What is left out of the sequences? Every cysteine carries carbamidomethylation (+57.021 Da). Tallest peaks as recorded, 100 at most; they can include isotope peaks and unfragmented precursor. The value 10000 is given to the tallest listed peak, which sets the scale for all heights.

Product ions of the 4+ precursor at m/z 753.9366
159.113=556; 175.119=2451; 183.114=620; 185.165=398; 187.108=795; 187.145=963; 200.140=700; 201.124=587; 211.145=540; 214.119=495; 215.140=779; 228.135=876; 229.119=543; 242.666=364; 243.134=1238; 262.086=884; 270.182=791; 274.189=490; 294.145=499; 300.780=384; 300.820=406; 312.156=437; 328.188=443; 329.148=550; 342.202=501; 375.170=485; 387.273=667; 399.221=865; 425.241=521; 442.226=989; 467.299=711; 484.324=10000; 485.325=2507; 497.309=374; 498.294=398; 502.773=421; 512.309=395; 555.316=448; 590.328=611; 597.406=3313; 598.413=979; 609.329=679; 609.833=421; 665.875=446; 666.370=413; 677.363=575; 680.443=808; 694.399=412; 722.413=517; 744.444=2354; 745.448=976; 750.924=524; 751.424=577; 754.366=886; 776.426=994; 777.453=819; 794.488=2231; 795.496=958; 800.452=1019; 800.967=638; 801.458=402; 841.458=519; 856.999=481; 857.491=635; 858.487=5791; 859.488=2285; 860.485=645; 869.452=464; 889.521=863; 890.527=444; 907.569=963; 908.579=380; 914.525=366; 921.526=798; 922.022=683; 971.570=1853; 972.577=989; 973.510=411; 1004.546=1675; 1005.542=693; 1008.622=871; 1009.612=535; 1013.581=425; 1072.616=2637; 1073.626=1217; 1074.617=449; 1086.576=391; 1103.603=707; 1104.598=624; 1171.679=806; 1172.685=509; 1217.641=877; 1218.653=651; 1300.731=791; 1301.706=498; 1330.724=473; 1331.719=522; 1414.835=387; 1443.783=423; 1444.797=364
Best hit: KKDFASVLDVNLLGVIEVTLNM(+15.99)LPLVR
Confidence: high, 99%
Elemental formula: C137H234N34O39S | Monoisotopic mass: 3011.7093 Da | Mass error: +2.6 ppm | Explained intensity: 86% | Bonds covered: 22 of 26 | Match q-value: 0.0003 | Protein match: Retinol dehydrogenase 7 (Rdh7, P55006) | Location: 127-153 | Taxon: Rattus norvegicus | Residues whose order the peaks leave open: K1-A5
Fragment ions: int. SV-CO 159.11 | y1 175.12 | int. VT-H2O 183.11 | int. SV 187.11 | int. TL-CO 187.15 | int. NL-CO 200.14 | int. VT 201.12 | int. LP 211.15 | int. VN 214.12 | int. TL 215.14 | int. NL 228.14 | int. LD 229.12 | y4²⁺ 242.67 | int. IE 243.13 | int. NM(+15.99) 262.09 | int. LGV 270.18 | y2 274.19 | int. VLD 328.19 | int. DVN 329.15 | int. VIE 342.20 | int. LNM(+15.99) 375.17 | y3 387.27 | int. GVIE 399.22 | int. LDVN 442.23 | y4-NH3 467.30 | y4 484.32 | y4 13C 485.33 | b9²⁺ 502.77 | b5 590.33 | y5 597.41 | y5 13C 598.41 | b11²⁺ 609.33 | b11²⁺ 13C 609.83 | b12²⁺ 665.88 | b6 677.36 | y6-CH4SO 680.44 | b13²⁺ 722.41 | y6 744.44 | y6 13C 745.45 | b14²⁺ 750.92 | b14²⁺ 13C 751.42 | b7 776.43 | y7-CH4SO 794.49 | y7-CH4SO 13C 795.50 | b15²⁺ 800.45 | y7-NH3 841.46 | b16²⁺ 857.00 | y7 858.49 | y7 13C 859.49 | y7 13C2 860.49 | b8 889.52 | b8 13C 890.53 | y8-CH4SO 907.57 | y8-CH4SO 13C 908.58 | b17²⁺ 921.53 | b17²⁺ 13C 922.02 | y8 971.57 | y8 13C 972.58 | b9 1004.55 | b9 13C 1005.54 | y9-CH4SO 1008.62 | y9 1072.62 | y9 13C 1073.63 | b10-NH3 1086.58 | b10 1103.60 | b10 13C 1104.60 | y10 1171.68 | y10 13C 1172.69 | b11 1217.64 | b11 13C 1218.65 | y11 1300.73 | b12 1330.72 | b12 13C 1331.72

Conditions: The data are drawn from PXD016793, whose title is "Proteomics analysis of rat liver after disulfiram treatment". Species sampled: Rattus norvegicus. Experimental condition: strain: Sprague-Dawley; material: liver; treatment: none (standard diet alone); dose: 0 mg/kg body weight; medium: standard diet; time: 12 weeks. The protease here was trypsin. The mass spectrometer used was Q Exactive, with HCD as the fragmentation method.